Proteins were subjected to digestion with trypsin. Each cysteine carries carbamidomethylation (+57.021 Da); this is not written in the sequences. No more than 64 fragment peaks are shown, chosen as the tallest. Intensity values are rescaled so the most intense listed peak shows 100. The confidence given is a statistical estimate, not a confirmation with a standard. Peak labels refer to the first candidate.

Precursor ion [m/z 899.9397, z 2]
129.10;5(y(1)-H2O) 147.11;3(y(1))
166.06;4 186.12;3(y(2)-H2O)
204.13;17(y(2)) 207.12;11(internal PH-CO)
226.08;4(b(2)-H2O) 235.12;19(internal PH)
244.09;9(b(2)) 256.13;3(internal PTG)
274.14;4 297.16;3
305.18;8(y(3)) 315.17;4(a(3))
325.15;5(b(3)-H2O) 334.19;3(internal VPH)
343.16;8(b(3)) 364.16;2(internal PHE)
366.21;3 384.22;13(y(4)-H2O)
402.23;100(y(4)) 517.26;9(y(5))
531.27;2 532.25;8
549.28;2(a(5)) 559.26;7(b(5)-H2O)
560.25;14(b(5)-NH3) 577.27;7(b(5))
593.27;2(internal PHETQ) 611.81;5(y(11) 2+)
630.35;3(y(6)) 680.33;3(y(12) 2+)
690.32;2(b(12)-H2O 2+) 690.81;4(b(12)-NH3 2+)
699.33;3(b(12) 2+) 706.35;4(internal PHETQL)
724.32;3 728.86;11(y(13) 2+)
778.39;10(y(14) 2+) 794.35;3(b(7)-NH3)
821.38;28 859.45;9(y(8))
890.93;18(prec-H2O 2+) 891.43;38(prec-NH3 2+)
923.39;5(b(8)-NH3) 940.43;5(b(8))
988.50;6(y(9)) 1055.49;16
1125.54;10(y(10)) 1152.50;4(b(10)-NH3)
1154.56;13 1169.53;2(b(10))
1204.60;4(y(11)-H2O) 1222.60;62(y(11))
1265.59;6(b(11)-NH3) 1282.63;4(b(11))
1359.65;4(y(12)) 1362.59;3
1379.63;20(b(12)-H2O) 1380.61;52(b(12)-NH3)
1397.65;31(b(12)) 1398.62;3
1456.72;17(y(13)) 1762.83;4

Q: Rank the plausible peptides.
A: QDVPHPHETQLDPTGK (confident, 99%)

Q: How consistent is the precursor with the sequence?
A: Theoretical m/z 899.9396; mass error +0.2 ppm.